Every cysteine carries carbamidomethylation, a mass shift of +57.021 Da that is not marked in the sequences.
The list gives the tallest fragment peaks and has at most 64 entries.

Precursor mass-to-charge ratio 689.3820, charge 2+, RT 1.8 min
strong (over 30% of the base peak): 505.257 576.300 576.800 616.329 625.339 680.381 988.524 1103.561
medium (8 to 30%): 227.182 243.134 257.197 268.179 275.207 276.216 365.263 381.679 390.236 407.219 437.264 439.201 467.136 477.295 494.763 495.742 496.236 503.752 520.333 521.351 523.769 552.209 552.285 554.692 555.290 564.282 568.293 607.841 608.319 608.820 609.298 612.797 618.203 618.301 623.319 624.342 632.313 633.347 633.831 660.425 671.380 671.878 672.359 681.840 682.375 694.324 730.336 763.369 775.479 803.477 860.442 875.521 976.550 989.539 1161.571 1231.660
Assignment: IIHRPANADDKK
Chance of being right: 99%
Alternative assignments: none
Molecular formula: C59H100N20O18
Error: -2.2 ppm
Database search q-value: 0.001
Precursor neutral mass: 1376.749 Da
Order taken from the database: I1-R4, P5-N7
Peak identities:
257.197: y2-18
275.207: y2
390.236: y3
437.264: b8^2
494.763: b9^2
505.257: y4
520.333: b4
552.285: b10^2
576.300: y5
616.329: b11^2
680.381: prec-18^2
988.524: b9
1103.561: b10
1231.660: b11

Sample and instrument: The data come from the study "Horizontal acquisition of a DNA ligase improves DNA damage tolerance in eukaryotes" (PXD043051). This one is from Adineta vaga. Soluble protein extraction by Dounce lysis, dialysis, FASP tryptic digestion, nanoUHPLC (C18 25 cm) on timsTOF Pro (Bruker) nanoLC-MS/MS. Conditions of this sample: material: whole animal soluble protein extract. Cleaved with trypsin. The mass spectrometer used for acquisition was timsTOF Pro.